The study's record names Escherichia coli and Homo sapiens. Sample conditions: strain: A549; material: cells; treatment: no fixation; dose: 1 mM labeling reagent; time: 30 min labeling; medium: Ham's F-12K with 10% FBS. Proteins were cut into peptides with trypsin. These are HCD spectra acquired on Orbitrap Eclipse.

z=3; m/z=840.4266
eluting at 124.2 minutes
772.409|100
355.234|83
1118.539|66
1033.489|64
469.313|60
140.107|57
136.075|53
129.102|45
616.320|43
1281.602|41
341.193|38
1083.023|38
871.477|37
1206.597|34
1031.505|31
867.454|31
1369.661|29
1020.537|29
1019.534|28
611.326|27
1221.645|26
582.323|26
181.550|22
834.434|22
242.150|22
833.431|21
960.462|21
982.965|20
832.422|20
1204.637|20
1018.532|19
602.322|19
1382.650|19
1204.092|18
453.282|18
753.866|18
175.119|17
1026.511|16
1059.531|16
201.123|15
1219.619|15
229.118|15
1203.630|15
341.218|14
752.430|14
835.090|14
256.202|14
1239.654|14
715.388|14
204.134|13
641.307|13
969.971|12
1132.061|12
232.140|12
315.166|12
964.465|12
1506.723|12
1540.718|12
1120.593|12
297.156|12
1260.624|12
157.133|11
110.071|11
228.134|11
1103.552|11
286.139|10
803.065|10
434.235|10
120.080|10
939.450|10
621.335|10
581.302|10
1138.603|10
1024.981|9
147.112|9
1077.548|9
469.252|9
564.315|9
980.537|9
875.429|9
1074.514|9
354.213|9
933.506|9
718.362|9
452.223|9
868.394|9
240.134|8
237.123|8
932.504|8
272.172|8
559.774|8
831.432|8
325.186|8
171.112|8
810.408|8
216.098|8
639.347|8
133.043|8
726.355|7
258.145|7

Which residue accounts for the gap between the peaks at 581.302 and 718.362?
For a gap of 137.060, the match is histidine (H), with residue mass 137.059.

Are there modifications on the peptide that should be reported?
Yes (propionylation on K3).

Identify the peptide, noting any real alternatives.
IGK[Propionyl]VTSEELHYFVQNHFTSAR
Probability: 90%

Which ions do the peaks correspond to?
y1 = 175.119, y4 = 434.235, y5 = 581.302, y6 = 718.362, y8 = 960.462, y9 = 1059.531, y10 = 1206.597, y11 = 1369.661, y12 = 1506.723, y12^2 = 753.866, y13^2 = 810.408, y15^2 = 939.450, y16^2 = 982.965, y17^2 = 1033.489, y18^2 = 1083.023, b2 = 171.112, b3 = 355.234, y17-NH3^2 = 1024.981, y18-NH3^2 = 1074.514, internal GK[Propionyl]V = 341.218, imm. H = 110.071, imm. F = 120.080, imm. Y = 136.075

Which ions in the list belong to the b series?
b2 and b3.

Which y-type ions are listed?
y1, y4, y5, y6, y8, y9, y10, y11, y12, y13, y15, y16, y17 and y18.

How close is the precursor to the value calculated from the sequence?
Taking 840.4274 as the calculated m/z, the error equals -1.0 ppm.